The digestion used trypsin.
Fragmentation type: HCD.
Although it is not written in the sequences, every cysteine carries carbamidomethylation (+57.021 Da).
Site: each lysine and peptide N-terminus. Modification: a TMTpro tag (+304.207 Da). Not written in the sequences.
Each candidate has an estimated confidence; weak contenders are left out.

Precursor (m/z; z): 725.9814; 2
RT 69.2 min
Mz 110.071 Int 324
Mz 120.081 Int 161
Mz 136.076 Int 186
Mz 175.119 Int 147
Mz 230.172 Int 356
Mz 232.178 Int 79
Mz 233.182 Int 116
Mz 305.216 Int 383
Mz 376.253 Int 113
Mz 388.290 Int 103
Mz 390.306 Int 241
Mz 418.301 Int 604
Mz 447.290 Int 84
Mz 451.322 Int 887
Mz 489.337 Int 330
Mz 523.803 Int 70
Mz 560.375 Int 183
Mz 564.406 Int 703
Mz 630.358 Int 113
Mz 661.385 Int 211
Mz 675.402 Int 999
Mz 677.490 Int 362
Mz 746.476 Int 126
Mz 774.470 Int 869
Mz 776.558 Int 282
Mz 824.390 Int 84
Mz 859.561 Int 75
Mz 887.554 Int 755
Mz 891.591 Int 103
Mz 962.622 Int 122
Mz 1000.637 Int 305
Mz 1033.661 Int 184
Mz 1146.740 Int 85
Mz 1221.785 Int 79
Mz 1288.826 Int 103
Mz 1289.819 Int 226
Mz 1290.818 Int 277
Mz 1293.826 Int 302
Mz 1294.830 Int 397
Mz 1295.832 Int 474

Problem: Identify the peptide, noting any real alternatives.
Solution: LAADVILK
Assignment confidence: 0.99

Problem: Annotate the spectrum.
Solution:
cleaved tag 305.216
a1 390.306
b1 418.301
y1 451.322
b2 489.337
b3 560.375
y2 564.406
b4 675.402
y3 677.490
a5 746.476
b5 774.470
y4 776.558
a6 859.561
b6 887.554
y5 891.591
y6 962.622
b7 1000.637
y7 1033.661

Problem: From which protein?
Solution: Protein CIP2A (CIP2A, Q8TCG1), residues 474 to 481.